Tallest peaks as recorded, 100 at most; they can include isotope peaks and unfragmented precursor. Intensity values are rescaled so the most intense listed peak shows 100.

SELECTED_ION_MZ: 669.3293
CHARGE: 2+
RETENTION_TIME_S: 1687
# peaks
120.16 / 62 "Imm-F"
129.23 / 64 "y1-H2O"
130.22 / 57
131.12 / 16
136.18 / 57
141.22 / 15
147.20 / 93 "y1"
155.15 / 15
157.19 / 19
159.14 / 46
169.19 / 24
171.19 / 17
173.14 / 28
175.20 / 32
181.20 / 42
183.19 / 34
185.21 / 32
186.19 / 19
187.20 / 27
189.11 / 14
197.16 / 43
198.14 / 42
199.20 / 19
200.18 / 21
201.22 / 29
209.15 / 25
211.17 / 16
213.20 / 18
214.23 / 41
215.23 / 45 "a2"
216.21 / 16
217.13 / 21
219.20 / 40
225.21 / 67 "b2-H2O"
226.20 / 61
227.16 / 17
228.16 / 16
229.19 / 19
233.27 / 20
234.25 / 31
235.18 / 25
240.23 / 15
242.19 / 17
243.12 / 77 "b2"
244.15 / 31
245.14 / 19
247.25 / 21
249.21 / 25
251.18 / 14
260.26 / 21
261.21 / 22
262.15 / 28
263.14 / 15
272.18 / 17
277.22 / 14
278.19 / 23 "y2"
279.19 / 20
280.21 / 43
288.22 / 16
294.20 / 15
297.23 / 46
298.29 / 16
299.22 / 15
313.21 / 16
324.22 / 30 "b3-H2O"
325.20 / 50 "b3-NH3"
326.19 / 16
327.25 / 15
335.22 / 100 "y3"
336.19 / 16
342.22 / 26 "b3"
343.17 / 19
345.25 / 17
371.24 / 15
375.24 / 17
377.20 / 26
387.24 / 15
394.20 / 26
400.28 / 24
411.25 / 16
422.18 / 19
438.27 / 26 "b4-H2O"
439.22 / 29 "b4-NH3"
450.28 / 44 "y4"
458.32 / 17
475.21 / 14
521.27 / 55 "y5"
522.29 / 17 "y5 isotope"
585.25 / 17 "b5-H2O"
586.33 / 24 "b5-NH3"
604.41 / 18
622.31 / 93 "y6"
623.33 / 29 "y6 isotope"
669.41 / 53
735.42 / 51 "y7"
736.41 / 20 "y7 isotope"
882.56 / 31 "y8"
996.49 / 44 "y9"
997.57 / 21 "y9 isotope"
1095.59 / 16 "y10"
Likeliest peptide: QNVNFLTADGMK
Assignment confidence: 99%
Other contenders: none found
Modified residues: none
Elemental formula: C57H92N16O19S
Calculated monoisotopic mass: 1336.6445 Da
Precursor mass error: -0.4 ppm
Intensity explained: 39%
Bond coverage: 10 of 11
From protein: Endoplasmic reticulum resident protein 44 isoform X1 (552191, A0A7M7RAP6)
Protein's organism: Apis mellifera

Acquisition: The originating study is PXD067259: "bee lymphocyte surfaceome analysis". Sample from Apis mellifera. Conditions of this sample: material: hemocytes; extract: cell-surface tryptic shaving peptides. Enzyme: trypsin. Which instrument and fragmentation? Orbitrap Exploris 240 and HCD. Low-resolution MS/MS; allow 0.5 m/z on fragment masses.